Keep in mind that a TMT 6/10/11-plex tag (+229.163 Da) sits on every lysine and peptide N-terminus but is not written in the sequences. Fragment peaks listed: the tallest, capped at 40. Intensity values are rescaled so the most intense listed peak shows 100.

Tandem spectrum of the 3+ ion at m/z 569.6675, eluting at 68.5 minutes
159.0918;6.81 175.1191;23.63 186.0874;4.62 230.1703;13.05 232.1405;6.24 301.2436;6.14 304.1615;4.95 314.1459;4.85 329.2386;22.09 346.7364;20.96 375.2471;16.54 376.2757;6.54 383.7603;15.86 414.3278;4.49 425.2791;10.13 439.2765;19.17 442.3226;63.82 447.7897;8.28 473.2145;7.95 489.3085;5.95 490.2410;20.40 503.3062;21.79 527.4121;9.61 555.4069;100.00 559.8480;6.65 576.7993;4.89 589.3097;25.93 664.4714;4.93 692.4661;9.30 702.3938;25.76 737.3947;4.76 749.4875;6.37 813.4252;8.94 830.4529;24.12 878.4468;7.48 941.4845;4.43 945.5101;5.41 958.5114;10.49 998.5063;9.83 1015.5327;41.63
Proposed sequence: VLLHGQQLVWER - 0.99
Modifications: only the fixed ones
Elemental formula: C76[13C]4H128N21[15N]O19
Theoretical neutral mass: 1705.9831 Da
Mass error: -1.4 ppm
Backbone bonds with an ion: 11 of 11
From protein: Ceramide kinase, isoform A (Cerk, Q9VNA6)
Residues: 54-65
Taxon: Drosophila melanogaster
Stretches of unproven order: none
Peak identities: 175.1191: y1; 304.1615: y2; 490.2410: y3; 589.3097: y4; 702.3938: y5; 830.4529: y6; 958.5114: y7; 1015.5327: y8; 576.7993: y9 2+; 329.2386: b1; 442.3226: b2; 555.4069: b3; 692.4661: b4; 346.7364: b4 2+; 749.4875: b5; 375.2471: b5 2+; 439.2765: b6 2+; 503.3062: b7 2+; 559.8480: b8 2+; 473.2145: y3-NH3; 813.4252: y6-NH3; 941.4845: y7-NH3; 998.5063: y8-NH3; 301.2436: a1; 414.3278: a2; 527.4121: a3; 664.4714: a4; 186.0874: internal GQ; 314.1459: internal GQQ; 159.0918: imm W; 230.1703: cleaved tag

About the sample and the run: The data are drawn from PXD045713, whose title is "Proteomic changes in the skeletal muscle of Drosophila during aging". Species: Drosophila melanogaster. Recorded for this sample: run type: fraction series; strain: w1118; material: thorax (skeletal muscle), male; mixed conditions: age 1 week and 8 weeks; fraction: 11. Proteins were cut into peptides with trypsin. Measured on Orbitrap Fusion (HCD).